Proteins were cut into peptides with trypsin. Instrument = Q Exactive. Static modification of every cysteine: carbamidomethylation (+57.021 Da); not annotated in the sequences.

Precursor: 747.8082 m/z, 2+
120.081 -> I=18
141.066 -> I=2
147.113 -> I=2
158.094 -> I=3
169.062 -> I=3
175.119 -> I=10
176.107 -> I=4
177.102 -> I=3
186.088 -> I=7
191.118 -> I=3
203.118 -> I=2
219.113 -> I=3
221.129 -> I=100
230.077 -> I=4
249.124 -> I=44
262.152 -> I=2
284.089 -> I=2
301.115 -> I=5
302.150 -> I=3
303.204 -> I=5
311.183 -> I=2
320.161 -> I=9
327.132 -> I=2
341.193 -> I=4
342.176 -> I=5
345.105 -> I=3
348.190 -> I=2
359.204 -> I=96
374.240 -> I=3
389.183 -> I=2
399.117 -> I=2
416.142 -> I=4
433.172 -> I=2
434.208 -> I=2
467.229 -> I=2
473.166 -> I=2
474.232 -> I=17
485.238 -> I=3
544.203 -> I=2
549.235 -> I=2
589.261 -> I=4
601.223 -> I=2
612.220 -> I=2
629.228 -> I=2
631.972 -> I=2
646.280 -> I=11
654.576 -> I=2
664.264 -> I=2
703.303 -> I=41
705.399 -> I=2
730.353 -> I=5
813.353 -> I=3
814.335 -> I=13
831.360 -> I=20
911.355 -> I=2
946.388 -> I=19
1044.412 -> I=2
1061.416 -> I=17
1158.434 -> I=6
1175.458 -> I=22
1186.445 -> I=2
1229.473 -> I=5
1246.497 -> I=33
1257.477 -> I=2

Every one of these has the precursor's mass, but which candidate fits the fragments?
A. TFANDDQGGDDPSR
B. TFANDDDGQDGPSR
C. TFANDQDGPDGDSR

TFANDDQGGDDPSR, labeled A. A count of matched b and y ions gives 17 for A, 13 for B and 12 for C.

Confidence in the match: 0.99
Labelled peaks: 120.08 imm F | 158.09 y1-NH3 | 175.12 y1 | 186.09 int. AN | 191.12 int. FA-CO | 219.11 int. FA | 221.13 a2 | 230.08 int. ND | 249.12 b2 | 262.15 y2 | 301.12 int. AND | 302.15 b3-H2O | 320.16 b3 | 341.19 y3-H2O | 342.18 y3-NH3 | 345.11 int. NDD | 359.20 y3 | 416.14 int. ANDD | 434.21 b4 | 473.17 int. NDDQ | 474.23 y4 | 549.24 b5 | 589.26 y5 | 646.28 y6 | 664.26 b6 | 703.30 y7 | 813.35 y8-H2O | 814.34 y8-NH3 | 831.36 y8 | 946.39 y9 | 1061.42 y10 | 1158.43 y11-NH3 | 1175.46 y11 | 1229.47 y12-NH3 | 1246.50 y12